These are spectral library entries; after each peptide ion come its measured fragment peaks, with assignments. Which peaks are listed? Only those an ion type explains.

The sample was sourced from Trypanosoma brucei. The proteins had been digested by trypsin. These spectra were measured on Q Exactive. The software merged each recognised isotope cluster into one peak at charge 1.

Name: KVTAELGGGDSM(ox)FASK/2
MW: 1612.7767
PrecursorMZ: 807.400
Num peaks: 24
120.081 12 immonium F
129.103 100 y1-H2O
147.113 20 y1
228.173 13 b2
230.078 20 int. GGD
234.146 26 y2
300.157 20 int. ELG
302.135 14 int. TAE
305.183 16 y3
511.289 16 b5-H2O
529.302 16 b5
614.389 12 a6
642.381 15 b6
686.316 15 y6
775.403 45 prec-CH4SO++
783.336 12 y7-H2O
798.393 12 prec-H2O++
908.412 48 y10-CH4SO
915.389 11 y9
972.413 58 y10
1021.497 25 y11-CH4SO
1085.489 18 y11
1322.620 29 y14-CH4SO
1386.608 27 y14
Est. probability: 99%